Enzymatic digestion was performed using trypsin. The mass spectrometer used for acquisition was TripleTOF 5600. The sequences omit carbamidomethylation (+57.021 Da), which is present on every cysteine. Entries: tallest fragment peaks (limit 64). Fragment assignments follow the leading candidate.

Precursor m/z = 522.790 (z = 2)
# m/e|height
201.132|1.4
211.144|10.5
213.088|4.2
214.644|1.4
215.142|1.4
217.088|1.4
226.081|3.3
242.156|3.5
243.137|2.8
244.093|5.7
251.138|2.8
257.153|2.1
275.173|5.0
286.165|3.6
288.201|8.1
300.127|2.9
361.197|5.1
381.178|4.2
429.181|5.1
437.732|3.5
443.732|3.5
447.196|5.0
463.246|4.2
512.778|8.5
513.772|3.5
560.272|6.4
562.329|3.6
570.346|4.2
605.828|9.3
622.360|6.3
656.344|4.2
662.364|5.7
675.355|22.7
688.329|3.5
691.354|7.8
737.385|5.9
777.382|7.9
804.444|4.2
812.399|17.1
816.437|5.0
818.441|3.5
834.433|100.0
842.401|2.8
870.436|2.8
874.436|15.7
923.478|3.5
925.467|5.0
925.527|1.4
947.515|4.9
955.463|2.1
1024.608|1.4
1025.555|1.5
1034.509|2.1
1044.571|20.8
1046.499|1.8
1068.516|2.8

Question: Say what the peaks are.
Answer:
* 275.173 = y2+
* 622.360 = y5+
* 737.385 = y6+
* 834.433 = y7+
* 947.515 = y8+
* 211.144 = b2+
* 816.437 = y7-H2O+
* 1044.571 = precursor+
* 560.272 = internal PDSFI
* 688.329 = internal PDSFIQ

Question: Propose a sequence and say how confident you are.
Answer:
1) PLPDSFIQK [very high]